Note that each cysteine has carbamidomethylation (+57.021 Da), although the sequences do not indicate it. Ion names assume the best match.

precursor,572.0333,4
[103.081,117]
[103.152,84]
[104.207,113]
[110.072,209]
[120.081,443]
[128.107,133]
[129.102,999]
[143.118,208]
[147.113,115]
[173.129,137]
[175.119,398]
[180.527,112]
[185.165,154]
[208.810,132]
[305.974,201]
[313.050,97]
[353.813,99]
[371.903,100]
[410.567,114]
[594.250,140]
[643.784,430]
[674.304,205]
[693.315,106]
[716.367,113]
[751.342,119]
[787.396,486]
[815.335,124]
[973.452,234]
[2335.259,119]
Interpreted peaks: 787.396 is b8, 643.784 is y10^2, 175.119 is y1, 674.304 is b7, 594.250 is y9^2, 815.335 is y6, 693.315 is y11^2
Proposed sequence: KGGDQTSLLVVDKETDNM[Oxidation]YR (0.90)
Modified residues: oxidation on M18
Molecular formula: C95H157N27O36S
Precursor error: +1.6 ppm
Backbone bonds with an ion: 7 of 19
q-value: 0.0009
Observed mass: 2284.104 Da

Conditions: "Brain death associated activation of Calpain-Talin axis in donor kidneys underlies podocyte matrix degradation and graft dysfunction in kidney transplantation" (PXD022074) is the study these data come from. The sample comes from Homo sapiens. The sample: run type: fraction series; material: kidney cortex biopsy, pooled; fraction: gel slice 11. The proteins had been digested by trypsin. Analysis was carried out on Q Exactive HF.